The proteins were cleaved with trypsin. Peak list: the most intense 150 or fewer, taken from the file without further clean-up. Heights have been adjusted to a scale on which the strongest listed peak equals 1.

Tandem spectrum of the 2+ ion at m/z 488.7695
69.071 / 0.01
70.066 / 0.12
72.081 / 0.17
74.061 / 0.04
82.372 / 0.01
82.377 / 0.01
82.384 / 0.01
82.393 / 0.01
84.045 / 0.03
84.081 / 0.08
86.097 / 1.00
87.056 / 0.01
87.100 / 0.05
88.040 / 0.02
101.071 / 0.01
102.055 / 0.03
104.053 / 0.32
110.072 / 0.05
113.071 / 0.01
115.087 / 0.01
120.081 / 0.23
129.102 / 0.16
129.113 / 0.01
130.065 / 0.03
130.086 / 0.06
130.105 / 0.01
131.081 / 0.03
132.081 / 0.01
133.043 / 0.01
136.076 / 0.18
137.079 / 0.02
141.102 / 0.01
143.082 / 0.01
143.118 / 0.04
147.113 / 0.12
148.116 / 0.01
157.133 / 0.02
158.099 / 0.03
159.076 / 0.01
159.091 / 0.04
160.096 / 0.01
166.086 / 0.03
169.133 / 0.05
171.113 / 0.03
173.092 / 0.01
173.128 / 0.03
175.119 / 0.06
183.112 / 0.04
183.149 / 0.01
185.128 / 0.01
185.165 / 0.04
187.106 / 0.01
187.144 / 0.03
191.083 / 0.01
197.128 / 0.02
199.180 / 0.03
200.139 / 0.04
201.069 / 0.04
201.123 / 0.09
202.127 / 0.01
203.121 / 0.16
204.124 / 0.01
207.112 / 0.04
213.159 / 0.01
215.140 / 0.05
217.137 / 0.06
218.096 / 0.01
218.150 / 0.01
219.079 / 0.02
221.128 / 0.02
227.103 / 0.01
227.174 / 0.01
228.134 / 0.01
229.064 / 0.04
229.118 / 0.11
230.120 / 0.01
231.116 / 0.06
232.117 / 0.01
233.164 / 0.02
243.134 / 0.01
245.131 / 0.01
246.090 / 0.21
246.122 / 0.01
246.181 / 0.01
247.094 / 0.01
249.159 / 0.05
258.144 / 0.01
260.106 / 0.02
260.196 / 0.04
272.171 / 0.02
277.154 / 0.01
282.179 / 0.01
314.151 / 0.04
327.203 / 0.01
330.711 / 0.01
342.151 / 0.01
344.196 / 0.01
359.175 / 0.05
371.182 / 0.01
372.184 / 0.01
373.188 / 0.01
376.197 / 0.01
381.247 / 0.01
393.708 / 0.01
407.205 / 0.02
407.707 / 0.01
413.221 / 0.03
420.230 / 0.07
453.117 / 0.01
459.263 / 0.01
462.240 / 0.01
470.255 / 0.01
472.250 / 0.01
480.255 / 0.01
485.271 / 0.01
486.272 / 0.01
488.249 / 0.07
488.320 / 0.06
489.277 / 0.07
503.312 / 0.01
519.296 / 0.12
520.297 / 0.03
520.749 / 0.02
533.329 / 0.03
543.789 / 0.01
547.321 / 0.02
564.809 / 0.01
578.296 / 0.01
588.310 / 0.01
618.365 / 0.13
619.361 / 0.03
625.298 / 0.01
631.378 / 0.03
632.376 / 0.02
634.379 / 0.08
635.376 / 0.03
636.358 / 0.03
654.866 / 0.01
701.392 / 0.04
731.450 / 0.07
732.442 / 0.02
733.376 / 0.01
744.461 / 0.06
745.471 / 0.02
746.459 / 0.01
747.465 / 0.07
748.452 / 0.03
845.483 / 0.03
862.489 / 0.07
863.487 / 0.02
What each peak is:
m/z 86.097: imm L/I
m/z 104.053: imm M
m/z 246.090: b2
m/z 72.081: imm V
m/z 129.102: y1-H2O
m/z 618.365: y5
m/z 519.296: y4
m/z 147.113: y1
m/z 84.081: imm K-NH3
m/z 420.230: y3
m/z 731.450: y6
m/z 130.086: y1-NH3
m/z 87.100: imm L/I 13C
m/z 359.175: b3
m/z 229.064: b2-NH3
m/z 185.165: IV-CO internal
m/z 260.196: y2
m/z 200.139: NI-CO internal
m/z 845.483: y7
m/z 520.297: y4 13C
m/z 260.106: VC(cam) internal
m/z 228.134: NI internal
m/z 213.159: IV internal
m/z 218.096: a2
m/z 327.203: NIV internal
m/z 373.188: VC(cam)I internal
m/z 480.255: parent-NH3^2
m/z 133.043: imm C(cam)
m/z 342.151: b3-NH3
m/z 247.094: b2 13C
m/z 148.116: y1 13C
m/z 87.056: imm N
Peptide: MNIVVC(cam)IK
Assignment confidence: near certain, 99%
Chemical formula: C42H77N11O11S2; Explained intensity: 47%; Bonds covered: 7 of 7; Stretches of unproven order: none
Likely interfering peptide: IDITLSSVK, charge 2, m/z 488.29; its peaks: b2 229.118, y2 246.181, y5 533.329, y6 634.379, y7 747.465, y8 862.489